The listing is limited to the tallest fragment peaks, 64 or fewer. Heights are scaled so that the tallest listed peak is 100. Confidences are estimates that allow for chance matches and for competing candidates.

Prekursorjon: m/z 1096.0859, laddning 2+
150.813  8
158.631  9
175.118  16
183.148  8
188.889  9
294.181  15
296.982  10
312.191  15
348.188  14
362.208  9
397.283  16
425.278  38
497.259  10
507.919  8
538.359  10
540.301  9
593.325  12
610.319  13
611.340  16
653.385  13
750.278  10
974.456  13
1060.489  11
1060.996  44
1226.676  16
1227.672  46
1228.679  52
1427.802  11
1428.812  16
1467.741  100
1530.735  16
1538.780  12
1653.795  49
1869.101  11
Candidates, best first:
1. LPTIIDAPAQEFATIYVSGGK	probable, 90%
Formula: C101H159N23O31
Calculated mass: 2190.1572 Da
Mass error: +0.0 ppm
Intensity explained: 49%
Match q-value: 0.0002
Protein's organism: Escherichia coli
Peak labels: {"y4": 348.188, "y6": 610.319, "y14": 1467.741, "y15": 1538.780, "y16": 1653.795, "b3": 312.191, "b4": 425.278, "b5": 538.359, "b6": 653.385, "b3-H2O": 294.181, "a2": 183.148, "a4": 397.283, "PTIID internal": 540.301, "PTIIDA internal": 611.340}

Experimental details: This one is from Escherichia coli. Sample conditions: strain: K-12; material: cell pellet; medium: M9 minimal medium with glucose. Cleavage enzyme: trypsin. The spectra come from Q Exactive Plus, and fragmentation was by HCD.